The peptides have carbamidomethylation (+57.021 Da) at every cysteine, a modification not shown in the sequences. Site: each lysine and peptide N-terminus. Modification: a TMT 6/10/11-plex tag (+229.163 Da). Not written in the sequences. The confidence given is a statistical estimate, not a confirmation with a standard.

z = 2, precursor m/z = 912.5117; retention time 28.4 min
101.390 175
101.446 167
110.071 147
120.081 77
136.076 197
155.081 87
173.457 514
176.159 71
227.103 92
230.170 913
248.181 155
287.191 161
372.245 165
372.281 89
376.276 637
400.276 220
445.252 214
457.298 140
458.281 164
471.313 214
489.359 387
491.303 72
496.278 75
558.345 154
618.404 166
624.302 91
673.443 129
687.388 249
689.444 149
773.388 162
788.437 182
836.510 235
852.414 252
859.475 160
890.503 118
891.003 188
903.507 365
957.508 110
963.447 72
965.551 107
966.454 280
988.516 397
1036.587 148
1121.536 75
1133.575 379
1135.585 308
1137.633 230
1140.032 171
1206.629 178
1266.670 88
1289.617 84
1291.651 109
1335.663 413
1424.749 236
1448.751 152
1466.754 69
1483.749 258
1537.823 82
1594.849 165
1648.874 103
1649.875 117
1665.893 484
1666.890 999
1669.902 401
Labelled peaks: 376.28 = y1 | 489.36 = y2 | 618.40 = y3 | 689.44 = y4 | 836.51 = y5 | 965.55 = y6 | 1036.59 = y7 | 1137.63 = y8 | 1266.67 = y9 | 1424.75 = y11 | 1537.82 = y12 | 287.19 = b1 | 400.28 = b2 | 457.30 = b3 | 558.35 = b4 | 687.39 = b5 | 788.44 = b6 | 859.48 = b7 | 988.52 = b8 | 1135.59 = b9 | 1206.63 = b10 | 1335.66 = b11 | 1448.75 = b12 | 372.28 = a2 | 903.51 = precursor-H2O++ | 120.08 = imm. F | 230.17 = whole tag
Sequence: GLGTETAEFAELK
Confidence: firm, 99%
Theoretical neutral mass: 1823.0082 Da
Bonds covered: 12 of 12
Species: Homo sapiens
Order not shown by the fragments: none

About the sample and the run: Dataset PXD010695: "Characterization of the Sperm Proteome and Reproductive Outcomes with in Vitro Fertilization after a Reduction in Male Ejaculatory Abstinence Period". The material is from Homo sapiens. The sample: material: sperm from semen; clinical group: normal. The proteins were cleaved with trypsin. Spectra from Orbitrap Fusion, fragmentation method HCD.